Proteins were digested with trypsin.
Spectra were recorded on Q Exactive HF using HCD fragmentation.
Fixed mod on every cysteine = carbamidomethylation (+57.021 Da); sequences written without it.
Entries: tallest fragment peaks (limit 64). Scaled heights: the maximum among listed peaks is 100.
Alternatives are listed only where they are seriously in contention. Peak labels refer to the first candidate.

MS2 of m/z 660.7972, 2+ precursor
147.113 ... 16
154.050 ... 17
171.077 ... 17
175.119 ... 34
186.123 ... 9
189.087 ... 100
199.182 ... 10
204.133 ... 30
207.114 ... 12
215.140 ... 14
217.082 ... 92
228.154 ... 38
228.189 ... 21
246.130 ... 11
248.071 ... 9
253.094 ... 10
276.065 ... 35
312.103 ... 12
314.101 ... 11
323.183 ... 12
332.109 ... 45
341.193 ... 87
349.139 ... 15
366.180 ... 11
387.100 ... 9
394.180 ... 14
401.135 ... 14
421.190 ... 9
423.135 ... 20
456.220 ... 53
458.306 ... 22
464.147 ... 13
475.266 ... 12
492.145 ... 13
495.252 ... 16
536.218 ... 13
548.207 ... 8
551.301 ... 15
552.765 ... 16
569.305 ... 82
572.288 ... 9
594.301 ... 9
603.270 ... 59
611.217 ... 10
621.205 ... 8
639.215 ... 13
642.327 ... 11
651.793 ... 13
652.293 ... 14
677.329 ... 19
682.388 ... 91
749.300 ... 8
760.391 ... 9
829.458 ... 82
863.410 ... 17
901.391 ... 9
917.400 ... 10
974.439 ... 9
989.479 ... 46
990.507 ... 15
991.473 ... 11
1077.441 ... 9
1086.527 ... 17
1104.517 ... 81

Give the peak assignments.
147.113: y1, 186.123: y2-H2O, 189.087: a2, 204.133: y2, 217.082: b2, 248.071: internal DC-CO, 253.094: internal DH, 276.065: internal DC, 314.101: b3-H2O, 323.183: y3-H2O, 332.109: b3, 341.193: y3, 366.180: internal LDH, 421.190: internal CFI, 423.135: internal DCF, 456.220: y4, 464.147: a4, 492.145: b4, 495.252: y8^2, 536.218: internal DCFI, 551.301: y5-H2O, 552.765: y9^2, 569.305: y5, 611.217: a5, 621.205: b5-H2O, 639.215: b5, 651.793: parent-H2O^2, 652.293: parent-NH3^2, 682.388: y6, 829.458: y7, 989.479: y8, 1104.517: y9

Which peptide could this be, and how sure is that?
1. SEDCFILDHGK (prob. 99%)